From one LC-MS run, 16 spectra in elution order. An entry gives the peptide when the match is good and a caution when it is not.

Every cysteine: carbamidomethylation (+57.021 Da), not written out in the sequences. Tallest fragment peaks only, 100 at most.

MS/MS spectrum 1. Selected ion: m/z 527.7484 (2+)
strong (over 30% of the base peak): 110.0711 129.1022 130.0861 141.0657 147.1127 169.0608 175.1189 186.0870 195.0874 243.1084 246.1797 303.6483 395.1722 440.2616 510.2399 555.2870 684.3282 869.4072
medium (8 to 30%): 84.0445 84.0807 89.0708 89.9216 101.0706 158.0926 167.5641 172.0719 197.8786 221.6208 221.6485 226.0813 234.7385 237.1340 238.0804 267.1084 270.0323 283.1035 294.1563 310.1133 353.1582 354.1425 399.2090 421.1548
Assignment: ANGQEN[Deamidated]GHVK 0.99
Assignments:
* 186.0870 = b2+
* 147.1127 = y1+
* 169.0608 = b2-NH3+
* 243.1084 = b3+
* 555.2870 = y5+
* 110.0711 = imm H
* 129.1022 = y1-H2O+
* 684.3282 = y6+
* 246.1797 = y2+
* 440.2616 = y4+
* 869.4072 = y8+
* 130.0861 = y1-NH3+
* 195.0874 = internal GH
* 84.0807 = imm K-NH3
* 158.0926 = a2+
* 101.0706 = imm Q
* 354.1425 = b4-NH3+
* 294.1563 = internal GHV
* 84.0445 = imm E-H2O
* 310.1133 = internal N[Deamidated]GH
* 353.1582 = b4-H2O+
* 172.0719 = internal NG
* 237.1340 = internal HV
* 226.0813 = b3-NH3+

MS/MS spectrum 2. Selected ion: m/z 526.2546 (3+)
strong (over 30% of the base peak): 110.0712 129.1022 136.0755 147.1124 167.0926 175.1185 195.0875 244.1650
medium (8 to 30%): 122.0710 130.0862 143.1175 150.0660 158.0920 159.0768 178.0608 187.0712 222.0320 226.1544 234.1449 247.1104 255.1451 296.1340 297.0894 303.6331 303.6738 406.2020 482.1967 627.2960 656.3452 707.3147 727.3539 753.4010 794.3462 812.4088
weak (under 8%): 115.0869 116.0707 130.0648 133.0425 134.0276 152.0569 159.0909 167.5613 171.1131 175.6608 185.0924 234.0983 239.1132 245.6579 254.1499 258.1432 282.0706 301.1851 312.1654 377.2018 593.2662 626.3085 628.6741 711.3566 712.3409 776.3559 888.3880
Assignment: GHTAM[Oxidation]LHTGSWHPK with an M+1 precursor 0.99
Assignments:
* 110.0712 = imm H
* 244.1650 = y2+
* 195.0875 = b2+
* 129.1022 = y1-H2O+
* 147.1124 = y1+
* 167.0926 = a2+
* 226.1544 = y2-H2O+
* 130.0862 = y1-NH3+
* 812.4088 = y7+
* 296.1340 = b3+
* 627.2960 = b6+
* 159.0909 = imm W
* 711.3566 = y6+

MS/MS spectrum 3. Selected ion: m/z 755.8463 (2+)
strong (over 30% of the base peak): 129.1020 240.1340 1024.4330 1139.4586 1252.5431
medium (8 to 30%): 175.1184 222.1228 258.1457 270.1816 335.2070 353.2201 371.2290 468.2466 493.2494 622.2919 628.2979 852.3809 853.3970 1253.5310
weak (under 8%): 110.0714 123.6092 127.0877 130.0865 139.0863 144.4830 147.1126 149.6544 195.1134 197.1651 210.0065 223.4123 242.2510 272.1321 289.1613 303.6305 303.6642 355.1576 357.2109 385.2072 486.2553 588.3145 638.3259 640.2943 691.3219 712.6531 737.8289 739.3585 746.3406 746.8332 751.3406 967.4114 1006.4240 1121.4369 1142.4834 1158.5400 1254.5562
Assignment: EKLN[Deamidated]GDTEEGFNR with an M+1 precursor 0.90
Assignments:
* 240.1340 = b2-H2O+
* 1139.4586 = y10+
* 1024.4330 = y9+
* 1252.5431 = y11+
* 852.3809 = y7+
* 371.2290 = b3+
* 493.2494 = y4+
* 175.1184 = y1+
* 622.2919 = y5+
* 258.1457 = b2+
* 353.2201 = b3-H2O+
* 468.2466 = b4-H2O+
* 751.3406 = y6+
* 746.3406 = precursor-H2O++
* 289.1613 = y2+
* 486.2553 = b4+
* 746.8332 = precursor-NH3++
* 967.4114 = y8+
* 357.2109 = internal KLN[Deamidated]
* 640.2943 = b6-H2O+
* 272.1321 = y2-NH3+
* 1006.4240 = y9-H2O+

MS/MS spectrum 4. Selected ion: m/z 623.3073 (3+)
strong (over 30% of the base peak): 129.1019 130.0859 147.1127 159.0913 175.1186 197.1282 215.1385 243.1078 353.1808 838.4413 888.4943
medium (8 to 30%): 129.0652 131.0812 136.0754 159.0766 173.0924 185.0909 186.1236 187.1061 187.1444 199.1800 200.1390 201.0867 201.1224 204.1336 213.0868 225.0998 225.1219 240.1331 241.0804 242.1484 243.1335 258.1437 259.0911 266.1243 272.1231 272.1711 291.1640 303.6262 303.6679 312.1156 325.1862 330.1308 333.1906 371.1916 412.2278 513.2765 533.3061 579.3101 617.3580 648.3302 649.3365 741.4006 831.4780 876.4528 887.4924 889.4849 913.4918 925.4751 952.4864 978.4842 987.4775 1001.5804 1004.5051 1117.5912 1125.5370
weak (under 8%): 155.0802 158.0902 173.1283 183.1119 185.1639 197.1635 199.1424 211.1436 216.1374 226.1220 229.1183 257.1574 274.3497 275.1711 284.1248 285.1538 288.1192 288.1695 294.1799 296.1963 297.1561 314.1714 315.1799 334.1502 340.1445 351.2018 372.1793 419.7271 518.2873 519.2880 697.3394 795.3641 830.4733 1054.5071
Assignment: ELQLEEAESPDITHQK with an M+1 precursor 0.99
Assignments:
* 129.1019 = y1-H2O+
* 215.1385 = a2+
* 147.1127 = y1+
* 353.1808 = b3-H2O+
* 838.4413 = y7+
* 130.0859 = y1-NH3+
* 225.1219 = b2-H2O+
* 925.4751 = y8+
* 243.1335 = b2+
* 513.2765 = y4+
* 258.1437 = y2-NH3+
* 412.2278 = y3+
* 371.1916 = b3+
* 1125.5370 = y10+
* 330.1308 = internal EEA
* 288.1192 = internal AES
* 419.7271 = y7++
* 1054.5071 = y9+
* 275.1711 = y2+

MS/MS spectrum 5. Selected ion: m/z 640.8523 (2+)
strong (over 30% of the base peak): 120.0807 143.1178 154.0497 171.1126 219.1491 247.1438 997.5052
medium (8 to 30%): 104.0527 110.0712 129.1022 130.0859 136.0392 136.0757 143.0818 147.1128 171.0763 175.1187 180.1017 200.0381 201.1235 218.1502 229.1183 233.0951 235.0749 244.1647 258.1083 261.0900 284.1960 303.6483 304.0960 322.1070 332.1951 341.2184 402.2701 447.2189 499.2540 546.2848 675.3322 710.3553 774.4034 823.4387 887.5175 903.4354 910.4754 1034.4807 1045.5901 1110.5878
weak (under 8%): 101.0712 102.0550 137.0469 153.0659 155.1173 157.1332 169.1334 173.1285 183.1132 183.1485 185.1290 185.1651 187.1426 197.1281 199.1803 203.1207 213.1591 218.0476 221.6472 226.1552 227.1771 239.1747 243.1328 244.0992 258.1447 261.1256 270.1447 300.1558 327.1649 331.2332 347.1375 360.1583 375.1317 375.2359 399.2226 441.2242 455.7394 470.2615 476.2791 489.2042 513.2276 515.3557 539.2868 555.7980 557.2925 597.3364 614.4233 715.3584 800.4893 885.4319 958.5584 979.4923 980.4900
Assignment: GLLSSLD[Dehydrated]HTSIR 0.85
Assignments:
* 997.5052 = y9+
* 143.1178 = a2+
* 171.1126 = b2+
* 910.4754 = y8+
* 710.3553 = y6+
* 175.1187 = y1+
* 823.4387 = y7+
* 1110.5878 = y10+
* 284.1960 = b3+
* 499.2540 = y9++
* 110.0712 = imm H
* 375.2359 = y3+
* 555.7980 = y10++
* 476.2791 = y4+
* 455.7394 = y8++
* 980.4900 = y9-H2O+ M+1
* 979.4923 = y9-H2O+

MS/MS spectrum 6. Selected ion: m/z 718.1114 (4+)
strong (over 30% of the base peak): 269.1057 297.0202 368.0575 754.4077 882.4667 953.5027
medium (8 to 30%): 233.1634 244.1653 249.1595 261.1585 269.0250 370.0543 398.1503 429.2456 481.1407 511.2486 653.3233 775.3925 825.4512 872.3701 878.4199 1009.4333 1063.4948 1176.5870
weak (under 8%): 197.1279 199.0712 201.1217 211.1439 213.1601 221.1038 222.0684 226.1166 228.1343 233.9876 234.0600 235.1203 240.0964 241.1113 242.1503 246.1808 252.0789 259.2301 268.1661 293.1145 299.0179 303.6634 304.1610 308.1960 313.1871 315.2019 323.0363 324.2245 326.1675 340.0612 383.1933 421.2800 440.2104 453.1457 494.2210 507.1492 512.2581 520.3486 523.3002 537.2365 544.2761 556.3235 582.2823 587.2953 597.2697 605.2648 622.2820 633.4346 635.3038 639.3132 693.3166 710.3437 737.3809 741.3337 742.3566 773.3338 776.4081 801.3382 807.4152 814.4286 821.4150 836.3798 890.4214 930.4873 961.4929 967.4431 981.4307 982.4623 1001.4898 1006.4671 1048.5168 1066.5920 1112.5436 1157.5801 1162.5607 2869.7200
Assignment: MHEQQFAHPPLLVLNSFGPHGM[Oxidation]HVK with an M+2 precursor 0.90
Assignments:
* 269.1057 = b2+
* 872.3701 = b7+
* 1009.4333 = b8+
* 398.1503 = b3+
* 878.4199 = y8+
* 814.4286 = y8-CH4SO+
* 981.4307 = a8+
* 776.4081 = y14++
* 587.2953 = y5+
* 246.1808 = y2+
* 523.3002 = y5-CH4SO+
* 801.3382 = b6+
* 241.1113 = a2+
* 821.4150 = y7+
* 961.4929 = y9-CH4SO+
* 1112.5436 = y10+
* 773.3338 = a6+

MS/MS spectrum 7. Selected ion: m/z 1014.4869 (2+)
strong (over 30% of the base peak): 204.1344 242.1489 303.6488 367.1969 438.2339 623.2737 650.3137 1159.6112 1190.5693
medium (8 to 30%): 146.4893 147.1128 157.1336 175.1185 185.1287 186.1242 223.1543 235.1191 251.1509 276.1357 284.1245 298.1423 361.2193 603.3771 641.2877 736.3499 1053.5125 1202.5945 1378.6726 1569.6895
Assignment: ALGFASYGAHGAQFPDAYGK 0.90
Assignments:
* 650.3137 = y6+
* 204.1344 = y2+
* 438.2339 = y4+
* 242.1489 = b3+
* 367.1969 = y3+
* 1190.5693 = y11+
* 147.1128 = y1+
* 157.1336 = a2+
* 1053.5125 = y10+
* 1378.6726 = b14+
* 284.1245 = internal PDA
* 186.1242 = y2-H2O+
* 185.1287 = b2+
* 276.1357 = internal QF

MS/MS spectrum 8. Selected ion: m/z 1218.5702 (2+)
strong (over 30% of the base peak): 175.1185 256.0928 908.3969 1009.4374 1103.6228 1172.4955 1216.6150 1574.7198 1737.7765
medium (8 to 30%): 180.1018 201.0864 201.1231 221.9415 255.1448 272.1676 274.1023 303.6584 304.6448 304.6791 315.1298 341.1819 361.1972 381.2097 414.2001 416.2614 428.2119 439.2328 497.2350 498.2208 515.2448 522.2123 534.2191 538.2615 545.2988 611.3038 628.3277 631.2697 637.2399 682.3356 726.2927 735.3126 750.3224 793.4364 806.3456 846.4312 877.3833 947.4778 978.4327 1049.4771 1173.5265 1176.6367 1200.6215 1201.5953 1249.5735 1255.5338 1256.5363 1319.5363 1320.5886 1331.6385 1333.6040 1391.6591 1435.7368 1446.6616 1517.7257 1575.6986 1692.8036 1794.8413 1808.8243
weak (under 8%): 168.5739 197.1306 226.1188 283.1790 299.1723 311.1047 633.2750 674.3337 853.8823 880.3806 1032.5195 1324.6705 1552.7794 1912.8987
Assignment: SIAENIAYGADDPSSVTAEEIQR 0.99
Assignments:
* 1216.6150 = y11+
* 1574.7198 = y15+
* 175.1185 = y1+
* 1737.7765 = y16+
* 1808.8243 = y17+
* 846.4312 = y7+
* 1331.6385 = y12+
* 201.1231 = b2+
* 1446.6616 = y13+
* 315.1298 = internal AEN
* 498.2208 = b5-NH3+
* 628.3277 = b6+
* 428.2119 = internal IAEN
* 545.2988 = y4+
* 497.2350 = b5-H2O+
* 611.3038 = b6-NH3+
* 416.2614 = y3+
* 1517.7257 = y14+
* 515.2448 = b5+
* 682.3356 = b7-NH3+
* 299.1723 = internal NIA
* 1032.5195 = y9+
* 674.3337 = y5+

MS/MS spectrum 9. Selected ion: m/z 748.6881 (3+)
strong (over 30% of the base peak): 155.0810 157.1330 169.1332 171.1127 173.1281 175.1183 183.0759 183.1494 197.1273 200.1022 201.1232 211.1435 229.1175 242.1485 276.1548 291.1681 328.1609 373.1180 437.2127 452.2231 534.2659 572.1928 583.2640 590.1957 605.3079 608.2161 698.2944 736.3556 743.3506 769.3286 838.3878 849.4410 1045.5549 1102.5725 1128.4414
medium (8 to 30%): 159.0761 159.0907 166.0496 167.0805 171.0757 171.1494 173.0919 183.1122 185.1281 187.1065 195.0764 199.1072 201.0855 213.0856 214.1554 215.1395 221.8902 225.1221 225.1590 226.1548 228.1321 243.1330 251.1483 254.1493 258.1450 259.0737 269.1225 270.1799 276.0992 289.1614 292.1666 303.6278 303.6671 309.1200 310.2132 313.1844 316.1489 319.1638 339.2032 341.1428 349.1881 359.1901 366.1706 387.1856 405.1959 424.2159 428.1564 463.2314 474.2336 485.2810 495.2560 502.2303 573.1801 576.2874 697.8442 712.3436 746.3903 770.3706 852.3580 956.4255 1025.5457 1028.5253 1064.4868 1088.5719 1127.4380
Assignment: QM[Oxidation]NMSPPPGNAGPVIMSIEEK with an M+1 precursor 0.85
Assignments:
* 849.4410 = y7+
* 590.1957 = b5-H2O+
* 736.3556 = y6+
* 373.1180 = b3-NH3+
* 534.2659 = internal PPPGNA
* 605.3079 = y5+
* 1102.5725 = y10+
* 1045.5549 = y9+
* 608.2161 = b5+
* 437.2127 = internal PPGNA
* 276.1548 = y2+
* 463.2314 = internal PPPGN
* 269.1225 = internal PGN
* 387.1856 = y3-H2O+
* 254.1493 = internal GPV
* 405.1959 = y3+
* 310.2132 = internal PVI
* 1028.5253 = y9-NH3+
* 258.1450 = y2-H2O+
* 259.0737 = b2-NH3+
* 349.1881 = internal PPPG
* 276.0992 = b2+
* 292.1666 = internal PPP

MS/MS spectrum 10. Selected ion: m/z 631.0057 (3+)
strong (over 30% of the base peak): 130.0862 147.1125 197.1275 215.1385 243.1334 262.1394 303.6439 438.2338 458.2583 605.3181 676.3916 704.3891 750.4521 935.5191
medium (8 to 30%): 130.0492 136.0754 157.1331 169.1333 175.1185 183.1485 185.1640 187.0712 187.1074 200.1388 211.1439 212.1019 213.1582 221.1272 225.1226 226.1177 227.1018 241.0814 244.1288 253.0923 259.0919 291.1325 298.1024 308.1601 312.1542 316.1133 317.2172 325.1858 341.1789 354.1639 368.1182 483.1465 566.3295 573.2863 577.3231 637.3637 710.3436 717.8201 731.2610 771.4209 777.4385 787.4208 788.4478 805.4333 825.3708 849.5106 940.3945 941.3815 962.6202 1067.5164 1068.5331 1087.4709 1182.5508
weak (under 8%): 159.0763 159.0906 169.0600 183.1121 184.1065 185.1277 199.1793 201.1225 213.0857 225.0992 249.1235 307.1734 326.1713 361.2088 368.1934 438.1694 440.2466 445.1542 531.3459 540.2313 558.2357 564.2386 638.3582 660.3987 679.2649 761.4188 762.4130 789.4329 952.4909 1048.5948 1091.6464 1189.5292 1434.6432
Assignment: EIEGEEIEIVLAKPPD[Dehydrated]K 0.90
Assignments:
* 438.2338 = y4+
* 215.1385 = a2+
* 147.1125 = y1+
* 130.0862 = y1-NH3+
* 750.4521 = y7+
* 243.1334 = b2+
* 225.1226 = b2-H2O+
* 849.5106 = y8+
* 566.3295 = y5+
* 341.1789 = y3+
* 637.3637 = y6+
* 298.1024 = internal EGE-H2O
* 316.1133 = internal EGE
* 226.1177 = y2-H2O+
* 354.1639 = b3-H2O+
* 244.1288 = y2+
* 227.1018 = y2-NH3+
* 540.2313 = b5-H2O+
* 1091.6464 = y10+
* 445.1542 = internal EGEE
* 558.2357 = b5+

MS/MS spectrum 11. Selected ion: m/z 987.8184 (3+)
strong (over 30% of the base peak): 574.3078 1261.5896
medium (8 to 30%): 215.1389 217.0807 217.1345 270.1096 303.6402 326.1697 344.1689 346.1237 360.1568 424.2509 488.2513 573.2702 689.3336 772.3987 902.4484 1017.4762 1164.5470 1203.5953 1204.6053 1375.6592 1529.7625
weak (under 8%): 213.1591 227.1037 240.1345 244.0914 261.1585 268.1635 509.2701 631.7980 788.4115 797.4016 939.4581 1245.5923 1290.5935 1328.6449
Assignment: GQKPELQM[Oxidation]LTVSEELPFDNVDGGVWR with an M+1 precursor 0.85
Assignments:
* 1261.5896 = y11+
* 574.3078 = y5+
* 902.4484 = y8+
* 689.3336 = y6+
* 1017.4762 = y9+
* 360.1568 = internal PFD
* 217.0807 = internal SE
* 1164.5470 = y10+
* 573.2702 = internal PFDNV
* 346.1237 = internal SEE
* 215.1389 = internal LT
* 344.1689 = y2-NH3+
* 788.4115 = y7+
* 227.1037 = internal PE

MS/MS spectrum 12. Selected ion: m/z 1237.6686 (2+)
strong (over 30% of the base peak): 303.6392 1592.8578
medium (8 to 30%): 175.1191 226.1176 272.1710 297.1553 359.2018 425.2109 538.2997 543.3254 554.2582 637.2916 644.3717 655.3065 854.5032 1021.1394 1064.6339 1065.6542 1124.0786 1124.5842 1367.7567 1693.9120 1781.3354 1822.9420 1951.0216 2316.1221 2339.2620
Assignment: LLPAGAGAETPGAESSPLPLTALSPR with an M+1 precursor 0.99
Assignments:
* 1592.8578 = y16+
* 854.5032 = y8+
* 1064.6339 = y10+
* 297.1553 = internal PAGA
* 1124.5842 = y24++ M+1
* 425.2109 = internal PAGAGA
* 1693.9120 = y17+
* 272.1710 = y2+
* 175.1191 = y1+
* 1822.9420 = y18+
* 359.2018 = y3+
* 1124.0786 = y24++
* 1367.7567 = y13+
* 1951.0216 = y20+
* 543.3254 = y5+
* 644.3717 = y6+
* 226.1176 = internal PAG

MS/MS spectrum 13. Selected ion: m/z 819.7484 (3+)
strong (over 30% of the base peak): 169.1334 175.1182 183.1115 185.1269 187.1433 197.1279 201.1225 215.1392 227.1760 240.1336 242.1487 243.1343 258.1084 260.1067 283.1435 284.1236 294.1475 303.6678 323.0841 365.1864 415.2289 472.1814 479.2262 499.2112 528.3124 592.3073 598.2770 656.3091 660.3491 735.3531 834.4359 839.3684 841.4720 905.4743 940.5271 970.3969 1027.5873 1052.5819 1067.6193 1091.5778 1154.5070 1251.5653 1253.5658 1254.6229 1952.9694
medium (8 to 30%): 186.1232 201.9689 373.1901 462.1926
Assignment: LAPAN[Deamidated]GMPTGENVISVAELINAM[Oxidation]K 0.80
Assignments:
* 479.2262 = y4+
* 1091.5778 = y10+
* 284.1236 = internal PAN[Deamidated]
* 905.4743 = y8+
* 365.1864 = y3+
* 841.4720 = y8-CH4SO+
* 592.3073 = y5+
* 415.2289 = y4-CH4SO+
* 499.2112 = internal PTGEN
* 834.4359 = y7+
* 598.2770 = internal PTGENV
* 528.3124 = y5-CH4SO+
* 472.1814 = internal PAN[Deamidated]GM
* 1154.5070 = b12+
* 294.1475 = y2+
* 656.3091 = b7+
* 1253.5658 = b13+
* 185.1269 = b2+
* 240.1336 = internal APA
* 735.3531 = b8-H2O+
* 462.1926 = y4-NH3+

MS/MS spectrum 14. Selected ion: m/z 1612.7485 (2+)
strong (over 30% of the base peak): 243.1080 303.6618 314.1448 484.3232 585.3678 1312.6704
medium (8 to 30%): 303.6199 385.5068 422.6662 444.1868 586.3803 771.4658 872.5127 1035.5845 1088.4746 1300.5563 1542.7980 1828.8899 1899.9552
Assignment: NQAFIEM[Oxidation]N[Deamidated]TEEAANTMVNYYTSVTPVLR with an M+1 precursor 0.70 or NQAFIEM[Oxidation]NTEEAANTMVNYYTSVTPVLR with an M+2 precursor 0.15
The extra dalton could be deamidation or an isotope peak.
Assignments (best match):
* 484.3232 = y4+
* 314.1448 = b3+
* 1312.6704 = y11+
* 585.3678 = y5+
* 243.1080 = b2+
* 1035.5845 = y9+
* 771.4658 = y7+
* 1899.9552 = y17+
* 1828.8899 = y16+
* 872.5127 = y8+
* 1542.7980 = y13+
* 444.1868 = b4-NH3+

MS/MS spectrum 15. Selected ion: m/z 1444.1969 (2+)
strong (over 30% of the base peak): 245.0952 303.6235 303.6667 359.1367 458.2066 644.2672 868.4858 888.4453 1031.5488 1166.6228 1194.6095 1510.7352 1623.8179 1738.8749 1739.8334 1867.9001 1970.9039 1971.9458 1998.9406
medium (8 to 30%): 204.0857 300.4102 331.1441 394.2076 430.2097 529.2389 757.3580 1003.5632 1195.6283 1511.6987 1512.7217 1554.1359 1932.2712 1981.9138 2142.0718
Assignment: ILRDIEQYYSTQIDEMPM[Oxidation]NVADLI with an M+1 precursor 0.90
Assignments:
* 1998.9406 = b16+
* 644.2672 = internal PM[Oxidation]NVAD
* 359.1367 = internal PM[Oxidation]N
* 458.2066 = internal PM[Oxidation]NV
* 1867.9001 = b15+
* 1623.8179 = b13+
* 1031.5488 = b8+
* 1194.6095 = b9+
* 888.4453 = y8+
* 868.4858 = b7+
* 1510.7352 = b12+
* 1166.6228 = a9+
* 1981.9138 = b16-NH3+
* 529.2389 = internal PM[Oxidation]NVA

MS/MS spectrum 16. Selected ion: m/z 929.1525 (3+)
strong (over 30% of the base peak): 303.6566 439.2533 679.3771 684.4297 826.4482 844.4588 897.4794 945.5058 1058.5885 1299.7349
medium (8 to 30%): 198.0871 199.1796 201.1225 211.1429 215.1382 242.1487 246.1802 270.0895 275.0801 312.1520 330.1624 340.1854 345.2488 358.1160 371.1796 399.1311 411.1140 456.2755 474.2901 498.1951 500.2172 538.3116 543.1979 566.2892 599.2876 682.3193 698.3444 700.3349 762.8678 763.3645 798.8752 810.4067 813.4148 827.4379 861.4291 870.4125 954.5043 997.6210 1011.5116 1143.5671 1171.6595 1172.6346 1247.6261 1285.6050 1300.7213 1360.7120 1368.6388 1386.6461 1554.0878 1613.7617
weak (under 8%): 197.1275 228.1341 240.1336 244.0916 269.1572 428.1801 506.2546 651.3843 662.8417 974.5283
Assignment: DTLVHLFAGGCGGTVGAILTCPLEVVK with an M+1 precursor 0.99
Assignments:
* 945.5058 = y8+
* 1058.5885 = y9+
* 684.4297 = y6+
* 844.4588 = y7+
* 1299.7349 = y12+
* 439.2533 = internal PLEV
* 826.4482 = b7+
* 679.3771 = b6+
* 897.4794 = b8+
* 340.1854 = internal PLE
* 1368.6388 = b14-H2O+
* 827.4379 = y7-NH3+
* 566.2892 = b5+
* 1171.6595 = y10+
* 246.1802 = y2+
* 1613.7617 = b17+
* 312.1520 = b3-H2O+
* 345.2488 = y3+
* 215.1382 = internal TL
* 954.5043 = b9+
* 211.1429 = internal PL
* 500.2172 = internal CPLE
* 1285.6050 = b13+
* 1011.5116 = b10+
* 1386.6461 = b14+
* 242.1487 = internal GAI
* 330.1624 = b3+
* 474.2901 = y4+
* 275.0801 = internal GGC
* 763.3645 = b16-H2O++ M+1
* 201.1225 = internal TV
* 762.8678 = b16-H2O++
* 456.2755 = y4-H2O+
* 197.1275 = internal TL-H2O
* 651.3843 = a6+
* 228.1341 = internal VGA

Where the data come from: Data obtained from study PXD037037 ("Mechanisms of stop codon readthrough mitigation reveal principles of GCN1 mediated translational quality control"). Species in the dataset: Caenorhabditis elegans and Homo sapiens. The digest was prepared with trypsin. The fragmentation method was HCD, and the measurements were made on Q Exactive HF.